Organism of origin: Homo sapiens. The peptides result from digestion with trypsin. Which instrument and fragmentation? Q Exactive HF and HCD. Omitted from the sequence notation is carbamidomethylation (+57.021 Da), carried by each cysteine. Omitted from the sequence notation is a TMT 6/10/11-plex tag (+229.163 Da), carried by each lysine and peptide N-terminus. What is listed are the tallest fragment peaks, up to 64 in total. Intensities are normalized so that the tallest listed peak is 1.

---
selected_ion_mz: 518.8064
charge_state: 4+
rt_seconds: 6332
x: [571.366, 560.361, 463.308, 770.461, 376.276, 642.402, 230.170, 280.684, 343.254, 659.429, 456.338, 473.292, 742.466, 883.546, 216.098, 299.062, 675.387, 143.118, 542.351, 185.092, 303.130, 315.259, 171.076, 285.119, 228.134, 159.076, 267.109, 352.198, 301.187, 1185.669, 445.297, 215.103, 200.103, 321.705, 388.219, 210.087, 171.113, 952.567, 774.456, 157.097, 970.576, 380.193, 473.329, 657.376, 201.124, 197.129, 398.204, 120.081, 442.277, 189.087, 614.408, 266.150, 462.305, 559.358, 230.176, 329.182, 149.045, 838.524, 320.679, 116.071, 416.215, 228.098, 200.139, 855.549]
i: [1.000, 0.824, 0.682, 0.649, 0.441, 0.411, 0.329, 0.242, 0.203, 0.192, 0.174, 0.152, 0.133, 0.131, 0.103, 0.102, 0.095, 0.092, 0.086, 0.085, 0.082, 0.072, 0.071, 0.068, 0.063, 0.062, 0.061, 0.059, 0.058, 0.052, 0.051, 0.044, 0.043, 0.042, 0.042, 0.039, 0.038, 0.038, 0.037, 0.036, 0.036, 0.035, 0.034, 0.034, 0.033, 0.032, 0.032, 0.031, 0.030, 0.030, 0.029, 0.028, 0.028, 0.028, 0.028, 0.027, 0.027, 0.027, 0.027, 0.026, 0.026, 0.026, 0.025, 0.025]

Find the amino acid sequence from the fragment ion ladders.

The precursor sits at m/z 518.8064 with charge 4+, so the neutral mass is 2071.196 Da.

The y ladder begins at 19.018 (water plus a proton) and is read from the C-terminus:
y1 376.276: +357.258 = K(+229.16)
y2 463.308: +87.032 = S
y3 560.361: +97.053 = P
y4 675.387: +115.026 = D
y5 774.456: +99.069 = V
Beyond the last y ion, up to the whole peptide (MH+): 1297.75 = a gap, not read here

b series, N-terminal end first, starting from the mass of a proton (1.007):
b1 343.254: +342.247 = L/I with the terminal +229.16
b2 456.338: +113.084 = L/I
b3 571.366: +115.028 = D
b4 642.402: +71.036 = A
b5 770.461: +128.059 = Q
b6 883.546: +113.085 = L/I
b7 970.576: +87.030 = S
b? 1185.669: +215.093 = possibly N + T, or Q + S

The complement of y 774.456 lies 113.09 from b 1185.669: L/I

Combined: LLDAQLS[215.093]LVDPSK. These steps give only the mass of each gap. Leu and Ile weigh the same, so both are written L.

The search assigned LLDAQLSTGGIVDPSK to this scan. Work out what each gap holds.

- TGG: calculated 215.091, observed 215.093
Calculated mass 2071.193 Da; observed 2071.196 Da.

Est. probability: 99%
Labelled peaks: y1 at 376.276, y2 at 463.308, y3 at 560.361, y3++ at 280.684, y4 at 675.387, y5 at 774.456, b1 at 343.254, b2 at 456.338, b3 at 571.366, b4 at 642.402, b5 at 770.461, b6 at 883.546, b7 at 970.576, b10 at 1185.669, y2-H2O at 445.297, y3-H2O at 542.351, y4-H2O at 657.376, b7-H2O at 952.567, a1 at 315.259, a4 at 614.408, a5 at 742.466, a6 at 855.549, internal-GI-CO at 143.118, internal-PS-CO at 157.097, internal-TG at 159.076, internal-ST-H2O at 171.076, internal-GI at 171.113, internal-PS at 185.092, internal-ST at 189.087, internal-AQ at 200.103, internal-LS at 201.124, internal-VD at 215.103, internal-TGG at 216.098, internal-GGI at 228.134, internal-STGG at 303.130, internal-QLS at 329.182, whole tag at 230.170